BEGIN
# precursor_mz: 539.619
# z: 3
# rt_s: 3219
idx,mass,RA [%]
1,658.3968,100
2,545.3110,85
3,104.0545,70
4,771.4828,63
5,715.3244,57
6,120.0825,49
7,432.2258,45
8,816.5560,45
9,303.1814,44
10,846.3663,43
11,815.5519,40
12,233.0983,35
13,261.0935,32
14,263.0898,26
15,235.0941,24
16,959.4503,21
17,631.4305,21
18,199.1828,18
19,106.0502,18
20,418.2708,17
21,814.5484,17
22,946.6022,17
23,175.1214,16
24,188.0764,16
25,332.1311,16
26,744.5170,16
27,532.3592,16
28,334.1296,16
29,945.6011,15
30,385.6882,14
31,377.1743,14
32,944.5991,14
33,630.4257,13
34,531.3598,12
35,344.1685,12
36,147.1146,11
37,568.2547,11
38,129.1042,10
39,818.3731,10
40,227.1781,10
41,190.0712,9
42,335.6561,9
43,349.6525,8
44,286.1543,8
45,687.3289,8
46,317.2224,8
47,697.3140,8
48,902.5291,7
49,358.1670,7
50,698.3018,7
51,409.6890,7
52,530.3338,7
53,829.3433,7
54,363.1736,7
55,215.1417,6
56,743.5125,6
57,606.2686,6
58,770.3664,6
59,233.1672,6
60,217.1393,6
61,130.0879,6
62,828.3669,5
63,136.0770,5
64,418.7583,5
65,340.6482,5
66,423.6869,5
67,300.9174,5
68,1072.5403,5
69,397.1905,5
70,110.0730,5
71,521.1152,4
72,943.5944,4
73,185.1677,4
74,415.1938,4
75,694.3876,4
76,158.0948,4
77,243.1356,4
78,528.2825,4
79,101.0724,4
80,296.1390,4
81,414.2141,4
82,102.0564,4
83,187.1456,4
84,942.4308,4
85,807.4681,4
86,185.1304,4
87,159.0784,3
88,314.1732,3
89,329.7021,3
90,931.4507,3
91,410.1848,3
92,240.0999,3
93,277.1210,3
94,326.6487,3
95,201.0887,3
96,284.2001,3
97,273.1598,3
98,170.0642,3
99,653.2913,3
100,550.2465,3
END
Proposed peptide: GTHGTNFMILLEQR - 99%
Modifications: none
Molecular formula: C70H113N21O21S
Intensity explained: 55%
Cleavages seen: 10 of 13
From protein: Small ribosomal subunit protein uS4 (rpsD, A0AB35G0T1)
Protein's organism: Leuconostoc gelidum
Order not fixed by the main ion series: G1-T2, G4-N6
Peak identities:
* 101.07 = Q immonium
* 102.06 = E immonium
* 104.05 = M immonium
* 110.07 = H immonium
* 120.08 = F immonium
* 158.09 = y1-NH3
* 159.08 = b2
* 175.12 = y1
* 199.18 = int(IL-CO)
* 215.14 = int(LE-CO)
* 227.18 = int(IL)
* 243.14 = int(LE)
* 273.16 = y4 2+
* 286.15 = y2-NH3
* 296.14 = b3
* 303.18 = y2
* 329.70 = y5 2+
* 349.65 = b7-NH3 2+
* 358.17 = b7 2+
* 363.17 = int(TNF)
* 397.19 = int(THGT)
* 410.18 = int(HGTN)
* 414.21 = y3-H2O
* 423.69 = b8 2+
* 432.23 = y3
* 528.28 = y4-NH3
* 545.31 = y4
* 550.25 = b6-H2O
* 568.25 = b6
* 658.40 = y5
* 687.33 = a7
* 697.31 = b7-H2O
* 698.30 = b7-NH3
* 715.32 = b7
* 771.48 = y6
* 818.37 = a8
* 829.34 = b8-NH3
* 846.37 = b8
* 902.53 = y7
* 942.43 = b9-NH3
* 959.45 = b9
* 1072.54 = b10

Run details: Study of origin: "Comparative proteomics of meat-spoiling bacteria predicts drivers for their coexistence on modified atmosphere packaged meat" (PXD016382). Recorded for this sample: material: bacterial cells; medium: meat simulation medium; time: exponential growth phase. enzyme=trypsin. Instrument: Q Exactive HF-X, HCD.